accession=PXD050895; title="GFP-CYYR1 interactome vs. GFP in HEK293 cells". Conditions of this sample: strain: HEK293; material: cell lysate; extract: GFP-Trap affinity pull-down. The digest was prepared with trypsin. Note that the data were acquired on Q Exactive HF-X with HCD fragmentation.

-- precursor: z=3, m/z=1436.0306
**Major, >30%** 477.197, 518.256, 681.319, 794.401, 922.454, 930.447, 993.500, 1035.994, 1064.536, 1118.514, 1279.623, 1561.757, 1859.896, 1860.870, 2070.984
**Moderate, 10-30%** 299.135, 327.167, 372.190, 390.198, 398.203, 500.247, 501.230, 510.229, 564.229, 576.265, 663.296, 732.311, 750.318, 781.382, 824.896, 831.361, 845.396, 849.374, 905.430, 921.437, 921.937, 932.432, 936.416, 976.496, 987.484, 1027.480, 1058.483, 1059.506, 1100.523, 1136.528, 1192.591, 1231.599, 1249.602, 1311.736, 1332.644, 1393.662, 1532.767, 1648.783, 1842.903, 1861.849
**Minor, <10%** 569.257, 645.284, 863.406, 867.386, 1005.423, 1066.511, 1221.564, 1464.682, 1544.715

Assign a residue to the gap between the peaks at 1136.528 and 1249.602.
The two peaks differ by 113.074; this matches leucine or isoleucine (L/I), residue mass 113.084.

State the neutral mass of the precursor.
Computed: 4305.070 Da. Method: (m/z − 1.00728) × 3.

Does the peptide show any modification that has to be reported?
No, nothing to report.

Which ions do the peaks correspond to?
[(390.20, "y3"), (518.26, "y4"), (681.32, "y5"), (794.40, "y6"), (922.45, "y7"), (993.50, "y8"), (1064.54, "y9"), (1192.59, "y10"), (1279.62, "y11"), (1393.66, "y12"), (1561.76, "y14"), (781.38, "y14++"), (1648.78, "y15"), (824.90, "y15++"), (1859.90, "y17"), (930.45, "y17++"), (2070.98, "y19"), (1035.99, "y19++"), (1100.52, "y20++"), (750.32, "b6"), (849.37, "b7"), (936.42, "b8"), (1136.53, "b10"), (1249.60, "b11"), (372.19, "y3-H2O"), (500.25, "y4-H2O"), (501.23, "y4-NH3"), (905.43, "y7-NH3"), (1544.72, "y14-NH3"), (921.44, "y17-H2O++"), (921.94, "y17-NH3++"), (1027.48, "y19-NH3++"), (831.36, "b7-H2O"), (1005.42, "b9-H2O"), (1118.51, "b10-H2O"), (1231.60, "b11-H2O"), (1332.64, "b12-H2O"), (1532.77, "b14-H2O"), (299.14, "internal PNS"), (477.20, "internal PTYD"), (510.23, "internal PNPNS"), (576.27, "internal PTYDV"), (663.30, "internal PTYDVS")]

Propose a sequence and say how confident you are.
WSPTYDVSSILTSIQSLLDEPNPNSPANSQAAQLYQENK (prob. 99%)

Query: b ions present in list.
b6, b7, b8, b10 and b11.

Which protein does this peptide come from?
Ubiquitin-conjugating enzyme E2 A (UBE2A, P49459), residues 96 to 134 (not unique: other genes encoding it, 1).

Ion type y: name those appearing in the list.
y3, y4, y5, y6, y7, y8, y9, y10, y11, y12, y14, y15, y17, y19 and y20.

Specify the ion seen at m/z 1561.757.
Peak m/z 1561.757 -> y14: the last 14 residues (PANSQAAQLYQENK), charge 1+.